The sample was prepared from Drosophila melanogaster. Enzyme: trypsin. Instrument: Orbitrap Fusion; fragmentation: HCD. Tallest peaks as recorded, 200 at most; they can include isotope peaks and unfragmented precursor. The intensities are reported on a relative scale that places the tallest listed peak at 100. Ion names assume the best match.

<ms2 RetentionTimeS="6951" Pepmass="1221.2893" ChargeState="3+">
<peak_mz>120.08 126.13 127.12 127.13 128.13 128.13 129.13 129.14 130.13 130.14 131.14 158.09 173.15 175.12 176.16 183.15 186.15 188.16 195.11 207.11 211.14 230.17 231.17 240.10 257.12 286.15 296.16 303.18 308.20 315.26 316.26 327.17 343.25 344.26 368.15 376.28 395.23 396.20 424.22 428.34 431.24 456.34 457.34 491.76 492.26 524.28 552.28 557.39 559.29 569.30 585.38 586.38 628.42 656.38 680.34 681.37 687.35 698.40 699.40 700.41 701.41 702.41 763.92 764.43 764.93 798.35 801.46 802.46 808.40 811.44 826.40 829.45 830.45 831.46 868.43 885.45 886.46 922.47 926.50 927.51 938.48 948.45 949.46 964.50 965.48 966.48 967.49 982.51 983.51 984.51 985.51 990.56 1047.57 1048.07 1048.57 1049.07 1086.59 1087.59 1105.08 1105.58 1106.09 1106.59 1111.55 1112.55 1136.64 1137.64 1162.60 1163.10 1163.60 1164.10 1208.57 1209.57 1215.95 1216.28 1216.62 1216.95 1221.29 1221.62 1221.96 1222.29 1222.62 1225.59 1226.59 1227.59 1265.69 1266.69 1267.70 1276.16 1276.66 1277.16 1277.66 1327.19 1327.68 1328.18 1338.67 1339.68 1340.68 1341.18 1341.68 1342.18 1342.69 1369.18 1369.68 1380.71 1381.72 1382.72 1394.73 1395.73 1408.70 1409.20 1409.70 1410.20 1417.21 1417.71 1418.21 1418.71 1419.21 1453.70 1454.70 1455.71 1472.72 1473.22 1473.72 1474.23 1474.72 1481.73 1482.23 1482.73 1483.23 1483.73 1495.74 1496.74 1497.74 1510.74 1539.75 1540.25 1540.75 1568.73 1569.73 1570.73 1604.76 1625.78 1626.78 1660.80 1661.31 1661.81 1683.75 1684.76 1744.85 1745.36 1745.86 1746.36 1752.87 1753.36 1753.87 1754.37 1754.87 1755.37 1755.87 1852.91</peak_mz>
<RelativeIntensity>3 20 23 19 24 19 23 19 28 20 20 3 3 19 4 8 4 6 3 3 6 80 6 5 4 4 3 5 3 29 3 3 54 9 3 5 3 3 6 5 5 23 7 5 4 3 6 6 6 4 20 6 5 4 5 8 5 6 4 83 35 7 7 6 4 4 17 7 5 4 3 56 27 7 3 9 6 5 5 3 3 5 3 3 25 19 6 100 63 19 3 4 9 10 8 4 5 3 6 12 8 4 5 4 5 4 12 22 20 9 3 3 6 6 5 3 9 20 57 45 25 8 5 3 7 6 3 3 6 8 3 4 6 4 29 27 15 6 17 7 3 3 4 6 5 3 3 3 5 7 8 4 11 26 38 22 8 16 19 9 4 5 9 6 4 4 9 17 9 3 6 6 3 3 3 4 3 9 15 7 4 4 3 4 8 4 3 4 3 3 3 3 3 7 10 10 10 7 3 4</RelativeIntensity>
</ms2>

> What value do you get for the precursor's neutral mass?
Subtract 1.00728 from the m/z and multiply the result by 3: 3660.846 Da.

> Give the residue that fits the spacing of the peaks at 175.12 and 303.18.
That is a gap of 128.06, so it matches glutamine (Q) (residue mass 128.06).

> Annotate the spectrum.
120.08 -> immonium F, 126.13 -> reporter ion, 127.12 -> reporter ion, 127.13 -> reporter ion, 128.13 -> reporter ion, 128.13 -> reporter ion, 129.13 -> reporter ion, 129.14 -> reporter ion, 130.13 -> reporter ion, 130.14 -> reporter ion, 131.14 -> reporter ion, 158.09 -> y1-NH3+, 175.12 -> y1+, 183.15 -> int PL-CO, 195.11 -> int PP, 211.14 -> int PL, 230.17 -> tag ion, 231.17 -> tag ion M+1, 257.12 -> int QQ, 286.15 -> y2-NH3+, 296.16 -> int PPT, 303.18 -> y2+, 308.20 -> int PPL, 315.26 -> a1+, 316.26 -> a1+ M+1, 327.17 -> int PTQ, 343.25 -> b1+, 344.26 -> b1+ M+1, 395.23 -> int PPLS, 424.22 -> int PPTQ, 428.34 -> a2+, 431.24 -> y3+, 456.34 -> b2+, 457.34 -> b2+ M+1, 491.76 -> y8++, 492.26 -> y8++ M+1, 552.28 -> int PPTQQ, 557.39 -> a3+, 559.29 -> y4+, 585.38 -> b3+, 586.38 -> b3+ M+1, 680.34 -> int PPTQQQ, 687.35 -> y5+, 698.40 -> int PPLSFR, 699.40 -> int PPLSFR M+1, 700.41 -> b4+, 701.41 -> b4+ M+1, 702.41 -> b4+ M+2, 763.92 -> b11++, 764.43 -> b11++ M+1, 764.93 -> b11++ M+2, 801.46 -> a5+, 802.46 -> a5+ M+1, 811.44 -> b5-H2O+, 829.45 -> b5+, 830.45 -> b5+ M+1, 831.46 -> b5+ M+2, 868.43 -> y7-NH3+, 885.45 -> y7+, 886.46 -> y7+ M+1, 926.50 -> b6+, 927.51 -> b6+ M+1, 964.50 -> y8-H2O+, 965.48 -> y8-NH3+, 966.48 -> y8-NH3+ M+1, 967.49 -> y8-NH3+ M+2, 982.51 -> y8+, 983.51 -> y8+ M+1, 984.51 -> y8+ M+2, 985.51 -> y8+ M+3, 1047.57 -> b16++, 1048.07 -> b16++ M+1, 1048.57 -> b16++ M+2, 1049.07 -> b16++ M+3, 1105.08 -> b17++, 1105.58 -> b17++ M+1, 1106.09 -> b17++ M+2, 1106.59 -> b17++ M+3, 1111.55 -> y9+, 1112.55 -> y9+ M+1, 1136.64 -> b8+, 1137.64 -> b8+ M+1, 1162.60 -> b18++, 1163.10 -> b18++ M+1, 1163.60 -> b18++ M+2, 1164.10 -> b18++ M+3, 1208.57 -> y10-NH3+, 1209.57 -> y10-NH3+ M+1, 1221.29 -> precursor+++, 1221.62 -> precursor+++ M+1, 1221.96 -> precursor+++ M+2, 1222.29 -> precursor+++ M+3, 1225.59 -> y10+, 1226.59 -> y10+ M+1, 1227.59 -> y10+ M+2, 1276.16 -> b20++, 1276.66 -> b20++ M+1, 1277.16 -> b20++ M+2, 1277.66 -> b20++ M+3, 1338.67 -> y11+, 1339.68 -> y11+ M+1, 1340.68 -> y11+ M+2, 1341.68 -> y11+ M+3, 1408.70 -> y24-NH3++, 1409.20 -> y24-NH3++ M+1, 1409.70 -> y24-NH3++ M+2, 1410.20 -> y24-NH3++ M+3, 1417.21 -> y24++, 1417.71 -> y24++ M+1, 1418.21 -> y24++ M+2, 1418.71 -> y24++ M+3, 1453.70 -> y12+, 1454.70 -> y12+ M+1, 1455.71 -> y12+ M+2, 1472.72 -> y25-H2O++, 1473.22 -> y25-H2O++ M+1, 1473.72 -> y25-H2O++ M+2, 1474.23 -> y25-H2O++ M+3, 1481.73 -> y25++, 1482.23 -> y25++ M+1, 1482.73 -> y25++ M+2, 1483.23 -> y25++ M+3, 1568.73 -> y13+, 1569.73 -> y13+ M+1, 1570.73 -> y13+ M+2, 1683.75 -> y14+, 1684.76 -> y14+ M+1

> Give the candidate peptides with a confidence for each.
[+229.1629]-LLEDEPPLSFRPLLEDDDINEPPTQQQQR
Confidence in the match: near certain, 99%

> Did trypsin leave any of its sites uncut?
None.

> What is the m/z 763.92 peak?
The signal at m/z 763.92 is annotated b11++: the first 11 residues (LLEDEPPLSFR), charge 2+.